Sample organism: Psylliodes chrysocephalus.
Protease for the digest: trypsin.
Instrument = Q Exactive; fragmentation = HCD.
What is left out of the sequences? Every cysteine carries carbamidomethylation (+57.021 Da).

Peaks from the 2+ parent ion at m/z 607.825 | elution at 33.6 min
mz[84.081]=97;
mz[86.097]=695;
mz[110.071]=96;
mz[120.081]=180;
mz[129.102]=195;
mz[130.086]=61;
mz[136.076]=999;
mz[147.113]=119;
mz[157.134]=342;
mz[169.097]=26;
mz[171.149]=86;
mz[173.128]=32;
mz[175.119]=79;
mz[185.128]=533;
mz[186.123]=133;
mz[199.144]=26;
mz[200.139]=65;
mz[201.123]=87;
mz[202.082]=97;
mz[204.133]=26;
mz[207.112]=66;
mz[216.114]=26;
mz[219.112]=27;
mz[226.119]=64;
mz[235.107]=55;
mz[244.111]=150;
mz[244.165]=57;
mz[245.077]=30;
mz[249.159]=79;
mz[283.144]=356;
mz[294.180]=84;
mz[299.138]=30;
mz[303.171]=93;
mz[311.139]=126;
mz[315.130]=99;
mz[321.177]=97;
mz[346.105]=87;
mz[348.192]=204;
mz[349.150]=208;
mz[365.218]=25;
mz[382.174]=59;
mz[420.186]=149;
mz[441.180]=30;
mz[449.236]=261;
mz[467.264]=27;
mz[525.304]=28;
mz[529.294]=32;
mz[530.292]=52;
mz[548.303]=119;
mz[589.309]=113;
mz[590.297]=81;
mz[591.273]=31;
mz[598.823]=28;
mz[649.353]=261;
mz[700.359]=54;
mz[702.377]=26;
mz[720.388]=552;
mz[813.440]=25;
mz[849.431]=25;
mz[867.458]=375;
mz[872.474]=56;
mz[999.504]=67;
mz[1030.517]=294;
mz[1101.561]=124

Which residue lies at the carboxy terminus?
Lysine (K)

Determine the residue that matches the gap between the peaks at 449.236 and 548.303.
Observed 99.067, residue mass 99.068, matched to valine (V).

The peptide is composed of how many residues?
12 amino acid residues.

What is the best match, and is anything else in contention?
IAYFATVGASSK
Chance of being right: 0.99

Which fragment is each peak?
y1 at 147.113 | y3 at 321.177 | y5 at 449.236 | y6 at 548.303 | y7 at 649.353 | y8 at 720.388 | y9 at 867.458 | y10 at 1030.517 | y11 at 1101.561 | b2 at 185.128 | b3 at 348.192 | y1-H2O at 129.102 | y1-NH3 at 130.086 | y6-H2O at 530.292 | y8-H2O at 702.377 | a2 at 157.134 | p-H2O++ at 598.823 | int. TV-CO at 173.128 | int. TV at 201.123 | int. AY-CO at 207.112 | int. FA at 219.112 | int. AY at 235.107 | int. YF-CO at 283.144 | int. YF at 311.139 | int. AYF at 382.174 | immonium K-NH3 at 84.081 | immonium L/I at 86.097 | immonium F at 120.081 | immonium Y at 136.076